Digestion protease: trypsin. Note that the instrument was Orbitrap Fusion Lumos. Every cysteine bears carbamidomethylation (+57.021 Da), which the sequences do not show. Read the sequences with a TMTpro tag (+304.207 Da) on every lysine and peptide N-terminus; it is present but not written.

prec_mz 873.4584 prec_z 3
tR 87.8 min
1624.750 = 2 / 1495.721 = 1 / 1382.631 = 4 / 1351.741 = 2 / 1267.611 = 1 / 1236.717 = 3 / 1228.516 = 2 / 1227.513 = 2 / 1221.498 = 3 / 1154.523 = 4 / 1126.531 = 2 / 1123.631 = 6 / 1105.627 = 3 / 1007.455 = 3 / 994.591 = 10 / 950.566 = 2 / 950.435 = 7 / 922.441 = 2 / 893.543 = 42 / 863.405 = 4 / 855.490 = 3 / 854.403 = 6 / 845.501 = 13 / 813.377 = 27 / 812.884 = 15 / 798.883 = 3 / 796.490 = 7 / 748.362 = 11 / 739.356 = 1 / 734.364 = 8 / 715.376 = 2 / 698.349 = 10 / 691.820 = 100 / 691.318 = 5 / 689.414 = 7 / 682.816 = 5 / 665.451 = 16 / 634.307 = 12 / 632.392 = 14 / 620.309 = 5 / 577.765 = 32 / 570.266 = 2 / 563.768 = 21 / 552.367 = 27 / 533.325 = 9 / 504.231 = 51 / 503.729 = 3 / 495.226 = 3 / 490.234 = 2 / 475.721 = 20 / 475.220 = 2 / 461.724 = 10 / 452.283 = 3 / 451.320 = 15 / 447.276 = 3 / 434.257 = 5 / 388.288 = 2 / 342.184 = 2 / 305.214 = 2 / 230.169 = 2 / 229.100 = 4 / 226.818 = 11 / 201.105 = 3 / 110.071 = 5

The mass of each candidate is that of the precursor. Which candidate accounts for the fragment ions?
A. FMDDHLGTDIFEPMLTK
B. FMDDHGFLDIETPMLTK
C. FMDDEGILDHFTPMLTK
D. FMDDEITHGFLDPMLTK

Selected: B, FMDDHGFLDIETPMLTK.

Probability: 99%
Interpreted peaks:
mz,ion
691.820,b9++
504.231,b6++
893.543,y5
577.765,b7++
813.377,b4
552.367,y2
475.721,b5++
665.451,y3
812.884,b11++
451.320,y1
634.307,b8++
748.362,b10++
698.349,b3
994.591,y6
950.435,b5
796.490,y4
854.403,b12-H2O++
1123.631,y7
682.816,b9-H2O++
110.071,imm(H)
229.100,int(PM)
1382.631,b9
863.405,b12++
1154.523,b7
495.226,b6-H2O++
1007.455,b6
452.283,b1
447.276,y5++
1236.717,y8
1105.627,y7-H2O
201.105,int(PM-CO)
922.441,a5
342.184,int(PML)
305.214,intact tag
1351.741,y9
1126.531,a7
1624.750,b11
1495.721,b10
1267.611,b8
739.356,b10-H2O++